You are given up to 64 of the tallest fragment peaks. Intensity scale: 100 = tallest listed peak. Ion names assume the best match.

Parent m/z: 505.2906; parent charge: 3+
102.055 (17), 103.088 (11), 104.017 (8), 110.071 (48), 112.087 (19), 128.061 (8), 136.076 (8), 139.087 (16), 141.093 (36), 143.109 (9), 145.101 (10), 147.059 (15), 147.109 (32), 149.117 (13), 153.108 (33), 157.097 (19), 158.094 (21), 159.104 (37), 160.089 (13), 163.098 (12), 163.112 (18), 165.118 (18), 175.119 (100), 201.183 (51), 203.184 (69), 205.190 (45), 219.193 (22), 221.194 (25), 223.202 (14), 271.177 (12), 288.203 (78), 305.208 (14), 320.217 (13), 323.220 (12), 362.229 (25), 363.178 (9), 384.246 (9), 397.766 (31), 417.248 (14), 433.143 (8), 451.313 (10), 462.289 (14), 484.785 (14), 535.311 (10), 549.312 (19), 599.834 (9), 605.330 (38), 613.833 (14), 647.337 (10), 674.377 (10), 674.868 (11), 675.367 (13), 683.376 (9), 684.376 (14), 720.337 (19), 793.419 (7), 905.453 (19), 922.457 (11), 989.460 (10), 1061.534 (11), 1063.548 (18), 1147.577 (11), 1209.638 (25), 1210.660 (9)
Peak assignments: 175.12 is y1; 288.20 is y2; 417.25 is y3; 720.34 is y5; 362.23 is b1; 397.77 is b2^2; 484.79 is b3^2; 549.31 is b4^2; 613.83 is b5^2; 158.09 is y1-NH3; 271.18 is y2-NH3; 1209.64 is b5-NH3; 605.33 is b5-NH3^2; 102.06 is imm E; 112.09 is imm R-NH3
Possible identities: {"(+304.21)-GK(+304.21)C(+71.04)EELR": "90%"}
Modified residues: an iTRAQ 8-plex tag on the N-terminus, an iTRAQ 8-plex tag on K2 and propionamide on C3 | Molecular formula: C50[13C]14H112N18[15N]2O19S | Calculated mass: 1512.8544 Da | Precursor error: -2.9 ppm | Matched intensity: 34% | Bond coverage: 6 of 6 | Protein match: Ribosome-binding protein 1 (RRBP1, A0A452FQ35) | Residues: 1082-1088 | Protein's organism: Capra hircus | Order not fixed by the main ion series: none

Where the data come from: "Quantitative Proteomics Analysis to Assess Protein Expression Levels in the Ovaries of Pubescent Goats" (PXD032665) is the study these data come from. Biological source: Capra hircus. Experimental condition: strain: Anhui white goat; material: ovary; itraq mix: prepubertal and pubertal ovaries. Proteins were subjected to digestion with trypsin. Which instrument? Q Exactive HF.